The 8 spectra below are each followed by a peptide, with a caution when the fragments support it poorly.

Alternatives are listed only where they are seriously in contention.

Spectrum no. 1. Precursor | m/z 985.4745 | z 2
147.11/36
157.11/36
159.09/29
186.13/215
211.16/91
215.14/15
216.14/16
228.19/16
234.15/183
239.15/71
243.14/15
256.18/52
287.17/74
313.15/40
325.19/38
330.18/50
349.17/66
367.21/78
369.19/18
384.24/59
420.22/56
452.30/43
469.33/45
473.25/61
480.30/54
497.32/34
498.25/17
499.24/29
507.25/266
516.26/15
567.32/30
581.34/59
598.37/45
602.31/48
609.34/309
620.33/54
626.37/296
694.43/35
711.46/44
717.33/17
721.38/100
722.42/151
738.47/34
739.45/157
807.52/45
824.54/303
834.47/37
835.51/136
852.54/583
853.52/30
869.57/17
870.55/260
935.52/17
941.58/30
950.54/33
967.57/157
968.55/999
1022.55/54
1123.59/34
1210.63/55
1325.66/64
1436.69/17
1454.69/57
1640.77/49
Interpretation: [Acetyl]-TGKWEDSTSTLTISADSK picked at isotope +1, probability 0.99
Modified residues: acetylation on the N-terminus; Bond coverage: 15 of 17
Fragment annotation: 507.25 y5 | 234.15 y2 | 721.38 y7 | 349.17 y3 | 1325.66 y13 | 1454.69 y14 | 420.22 y4 | 1210.63 y12 | 1022.55 y10 | 620.33 y6 | 1640.77 y15 | 834.47 y8 | 147.11 y1 | 1123.59 y11 | 159.09 imm(W) | 935.52 y9 | 1436.69 y14-H2O | 498.25 b4-NH3 | 216.14 y2-H2O

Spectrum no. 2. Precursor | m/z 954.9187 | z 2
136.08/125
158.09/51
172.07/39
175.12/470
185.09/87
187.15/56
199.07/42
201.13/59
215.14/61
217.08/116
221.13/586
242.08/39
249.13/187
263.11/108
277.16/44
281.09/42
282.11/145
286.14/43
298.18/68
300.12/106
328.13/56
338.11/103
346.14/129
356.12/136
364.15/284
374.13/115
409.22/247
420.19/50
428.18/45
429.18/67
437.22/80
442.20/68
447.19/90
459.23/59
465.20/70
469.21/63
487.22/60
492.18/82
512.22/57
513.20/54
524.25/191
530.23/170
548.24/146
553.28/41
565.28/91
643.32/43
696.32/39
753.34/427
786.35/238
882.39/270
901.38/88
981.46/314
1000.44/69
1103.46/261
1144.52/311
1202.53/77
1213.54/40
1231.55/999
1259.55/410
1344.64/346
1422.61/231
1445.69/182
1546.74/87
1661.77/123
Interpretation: no peptide assigned

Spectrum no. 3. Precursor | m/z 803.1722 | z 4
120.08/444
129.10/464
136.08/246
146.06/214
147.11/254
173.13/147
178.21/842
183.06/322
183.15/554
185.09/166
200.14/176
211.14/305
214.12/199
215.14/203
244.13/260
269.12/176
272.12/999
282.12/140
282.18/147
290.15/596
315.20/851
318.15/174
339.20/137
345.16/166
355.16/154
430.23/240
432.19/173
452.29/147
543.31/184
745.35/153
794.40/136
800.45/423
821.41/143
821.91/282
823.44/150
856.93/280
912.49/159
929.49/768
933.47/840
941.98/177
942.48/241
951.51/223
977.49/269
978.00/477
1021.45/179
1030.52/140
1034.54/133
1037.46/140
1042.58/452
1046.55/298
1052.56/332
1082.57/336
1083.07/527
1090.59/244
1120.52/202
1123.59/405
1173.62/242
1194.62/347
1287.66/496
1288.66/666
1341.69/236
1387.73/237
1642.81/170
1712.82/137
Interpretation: no peptide assigned

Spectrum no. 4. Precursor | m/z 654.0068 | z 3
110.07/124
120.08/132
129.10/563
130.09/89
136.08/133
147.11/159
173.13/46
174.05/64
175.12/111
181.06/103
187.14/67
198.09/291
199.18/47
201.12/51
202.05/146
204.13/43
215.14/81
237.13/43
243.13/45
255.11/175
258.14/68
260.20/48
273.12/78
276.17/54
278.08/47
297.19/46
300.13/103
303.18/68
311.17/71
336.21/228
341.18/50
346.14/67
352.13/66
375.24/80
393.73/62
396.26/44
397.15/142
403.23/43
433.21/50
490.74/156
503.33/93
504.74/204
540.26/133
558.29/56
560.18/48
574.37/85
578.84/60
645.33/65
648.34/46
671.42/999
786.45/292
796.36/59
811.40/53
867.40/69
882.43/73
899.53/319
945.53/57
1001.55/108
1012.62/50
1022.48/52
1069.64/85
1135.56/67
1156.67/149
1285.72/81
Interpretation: none found

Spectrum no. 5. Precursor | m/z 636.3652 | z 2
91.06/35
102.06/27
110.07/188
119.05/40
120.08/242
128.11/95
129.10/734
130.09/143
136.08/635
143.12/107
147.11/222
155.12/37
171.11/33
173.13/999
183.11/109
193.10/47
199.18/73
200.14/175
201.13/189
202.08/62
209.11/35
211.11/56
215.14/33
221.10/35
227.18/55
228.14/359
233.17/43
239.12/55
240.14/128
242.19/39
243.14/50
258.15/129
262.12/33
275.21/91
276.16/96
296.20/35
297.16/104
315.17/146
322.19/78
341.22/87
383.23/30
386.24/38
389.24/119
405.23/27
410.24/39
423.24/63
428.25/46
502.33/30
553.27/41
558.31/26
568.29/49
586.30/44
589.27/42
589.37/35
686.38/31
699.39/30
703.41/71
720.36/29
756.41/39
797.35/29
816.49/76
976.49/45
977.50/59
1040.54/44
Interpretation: KADLNIN[Deamidated]IIEK, probability 0.55; KADLN[Deamidated]INIIEK, probability 0.35; KADLNINIIEK picked at isotope +1, probability 0.10
Fragment annotation under the best match: 129.10 y1-H2O | 147.11 y1 | 200.14 b2 | 315.17 b3 | 130.09 y1-NH3 | 258.15 y2-H2O | 389.24 y3 | 183.11 b2-NH3 | 297.16 b3-H2O | 276.16 y2 | 428.25 b4 | 410.24 b4-H2O | 502.33 y4 | 102.06 imm(E)

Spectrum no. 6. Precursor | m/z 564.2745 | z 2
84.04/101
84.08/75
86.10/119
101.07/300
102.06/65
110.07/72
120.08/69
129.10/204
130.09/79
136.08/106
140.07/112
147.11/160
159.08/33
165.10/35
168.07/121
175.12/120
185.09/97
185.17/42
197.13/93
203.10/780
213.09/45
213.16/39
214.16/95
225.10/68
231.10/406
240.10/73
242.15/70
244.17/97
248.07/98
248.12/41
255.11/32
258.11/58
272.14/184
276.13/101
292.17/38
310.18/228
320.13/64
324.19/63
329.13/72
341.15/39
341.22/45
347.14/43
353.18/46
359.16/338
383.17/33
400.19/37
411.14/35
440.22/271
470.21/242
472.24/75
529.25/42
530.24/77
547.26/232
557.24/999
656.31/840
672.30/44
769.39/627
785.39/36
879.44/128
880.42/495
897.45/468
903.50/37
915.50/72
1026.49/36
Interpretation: TEQLVSC[Carbamidomethyl]YK, probability 0.99
Modified residues: carbamidomethylation on C7; Precursor mass error: +1.4 ppm; Bond coverage: 8 of 8
Fragment annotation: 557.24 y4 | 656.31 y5 | 203.10 a2 | 769.39 y6 | 880.42 y7-NH3 | 897.45 y7 | 231.10 b2 | 359.16 b3 | 101.07 imm(Q) | 440.22 y7-H2O²⁺ | 470.21 y3 | 310.18 y2 | 129.10 y1-H2O | 147.11 y1 | 879.44 y7-H2O | 86.10 imm(L/I) | 136.08 imm(Y) | 84.04 imm(E-H2O) | 248.07 int SC[Carbamidomethyl] | 214.16 int QL-CO | 130.09 y1-NH3 | 84.08 imm(K-NH3) | 472.24 b4 | 240.10 int EQ-H2O | 329.13 int VSC[Carbamidomethyl]-H2O | 242.15 int QL | 102.06 imm(E) | 258.11 int EQ | 341.22 int QLV | 213.09 b2-H2O | 347.14 int VSC[Carbamidomethyl] | 185.17 int LV-CO | 213.16 int LV | 341.15 b3-H2O | 292.17 y2-H2O | 1026.49 y8 | 411.14 int SC[Carbamidomethyl]Y

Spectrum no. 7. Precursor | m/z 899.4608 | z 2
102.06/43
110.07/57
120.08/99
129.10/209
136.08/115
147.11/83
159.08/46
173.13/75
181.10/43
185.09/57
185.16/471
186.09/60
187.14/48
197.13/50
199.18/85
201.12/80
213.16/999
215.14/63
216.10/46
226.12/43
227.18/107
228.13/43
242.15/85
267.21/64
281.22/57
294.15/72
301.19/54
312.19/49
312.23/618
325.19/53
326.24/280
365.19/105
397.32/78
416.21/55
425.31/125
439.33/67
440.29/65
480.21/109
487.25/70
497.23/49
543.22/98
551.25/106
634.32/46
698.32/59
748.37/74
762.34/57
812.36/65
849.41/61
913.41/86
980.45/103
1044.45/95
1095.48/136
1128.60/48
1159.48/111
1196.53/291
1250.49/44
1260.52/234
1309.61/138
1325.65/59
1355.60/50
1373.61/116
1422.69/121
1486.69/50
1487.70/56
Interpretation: VLVLLTDMTNFADAM[Oxidation]K, probability 0.99
Modified residues: oxidation on M15; Precursor mass error: +1.0 ppm; Bond coverage: 14 of 15
Fragment annotation: 213.16 b2 | 312.23 b3 | 185.16 a2 | 1196.53 y11-CH4SO | 326.24 int LVL | 1260.52 y11 | 129.10 y1-H2O | 1309.61 y12-CH4SO | 1095.48 y10-CH4SO | 425.31 b4 | 1422.69 y13-CH4SO | 1373.61 y12 | 1159.48 y10 | 480.21 y4 | 227.18 int LL | 551.25 y5 | 365.19 y3 | 980.45 y9-CH4SO | 120.08 imm(F) | 1044.45 y9 | 913.41 y8 | 199.18 int LL-CO | 147.11 y1 | 397.32 a4 | 748.37 y7-CH4SO | 294.15 y2 | 487.25 y5-CH4SO | 439.33 int LVLL | 812.36 y7 | 215.14 int LT | 849.41 y8-CH4SO | 698.32 y6 | 1487.70 y13 13C | 416.21 y4-CH4SO | 301.19 y3-CH4SO | 1355.60 y12-H2O | 1486.69 y13 | 197.13 int LT-H2O | 187.14 int LT-CO | 634.32 y6-CH4SO | 216.10 int TN

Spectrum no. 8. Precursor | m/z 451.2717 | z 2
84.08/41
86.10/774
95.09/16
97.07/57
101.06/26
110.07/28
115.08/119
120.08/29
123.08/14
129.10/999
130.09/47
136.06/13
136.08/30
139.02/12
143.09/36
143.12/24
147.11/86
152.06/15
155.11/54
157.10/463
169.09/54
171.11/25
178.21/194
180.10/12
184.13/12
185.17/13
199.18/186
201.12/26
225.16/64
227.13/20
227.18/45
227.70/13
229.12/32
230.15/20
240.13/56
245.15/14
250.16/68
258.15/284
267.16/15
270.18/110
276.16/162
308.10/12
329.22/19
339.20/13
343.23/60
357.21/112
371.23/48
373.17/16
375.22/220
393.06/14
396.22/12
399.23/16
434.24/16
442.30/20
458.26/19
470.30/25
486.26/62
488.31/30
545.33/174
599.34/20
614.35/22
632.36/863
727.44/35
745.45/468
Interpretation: [Acetyl]-IISGIVEK picked at isotope +1, probability 0.90
Modified residues: acetylation on the N-terminus; Bond coverage: 7 of 7
Fragment annotation: 129.10 y1-H2O | 632.36 y6 | 86.10 imm(L/I) | 745.45 y7 | 258.15 y2-H2O | 375.22 y3 | 545.33 y5 | 276.16 y2 | 357.21 y3-H2O | 270.18 int GIV | 147.11 y1 | 371.23 int ISGI | 130.09 y1-NH3 | 84.08 imm(K-NH3) | 727.44 y7-H2O | 229.12 int VE | 488.31 y4 | 201.12 int IS | 470.30 y4-H2O | 171.11 int GI | 143.12 int GI-CO | 614.35 y6-H2O | 399.23 int GIVE

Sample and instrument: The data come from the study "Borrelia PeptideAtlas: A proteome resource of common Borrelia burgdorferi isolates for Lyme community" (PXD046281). Derived from Borreliella burgdorferi. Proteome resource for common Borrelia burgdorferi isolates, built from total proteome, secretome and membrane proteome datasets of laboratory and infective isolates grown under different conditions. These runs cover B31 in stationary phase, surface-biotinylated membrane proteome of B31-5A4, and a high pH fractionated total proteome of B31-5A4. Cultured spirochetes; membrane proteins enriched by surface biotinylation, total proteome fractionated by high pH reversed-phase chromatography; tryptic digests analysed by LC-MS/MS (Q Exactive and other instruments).